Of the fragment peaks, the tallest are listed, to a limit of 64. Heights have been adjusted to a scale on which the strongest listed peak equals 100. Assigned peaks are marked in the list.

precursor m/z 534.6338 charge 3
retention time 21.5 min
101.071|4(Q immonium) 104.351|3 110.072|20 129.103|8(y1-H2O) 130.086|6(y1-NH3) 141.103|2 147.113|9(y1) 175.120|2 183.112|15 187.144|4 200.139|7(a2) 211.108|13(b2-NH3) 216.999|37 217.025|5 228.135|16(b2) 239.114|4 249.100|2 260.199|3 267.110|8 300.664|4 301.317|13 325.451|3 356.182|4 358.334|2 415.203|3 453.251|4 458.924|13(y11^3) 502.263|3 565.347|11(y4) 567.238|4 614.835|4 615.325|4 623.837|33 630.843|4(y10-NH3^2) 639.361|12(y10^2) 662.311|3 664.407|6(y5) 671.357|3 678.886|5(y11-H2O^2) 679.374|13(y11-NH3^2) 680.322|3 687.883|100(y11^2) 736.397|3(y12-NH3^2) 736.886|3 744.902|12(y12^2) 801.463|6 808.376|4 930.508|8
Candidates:
1. LNPSRNQQVYVRK (99%)
Modifications: none | Chemical formula: C69H116N24O20 | Precursor mass error: -0.1 ppm | Explained intensity: 53% | Protein: WASP family, member 3 (Wasf3, A0A571BF78) | Protein positions: 24-36 | Organism: Mus musculus | Residues whose order the peaks leave open: S4-Q8, Y10-R12

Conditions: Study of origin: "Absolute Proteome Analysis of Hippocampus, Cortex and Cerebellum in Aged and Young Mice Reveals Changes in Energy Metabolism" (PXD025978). The sample material stems from Mus musculus. Recorded for this sample: strain: C57BL/10J; extract: SDS lysate, MED FASP LysC and trypsin digest. The peptides result from digestion with trypsin. Peptides were fragmented with HCD and the spectra were recorded on Q Exactive HF.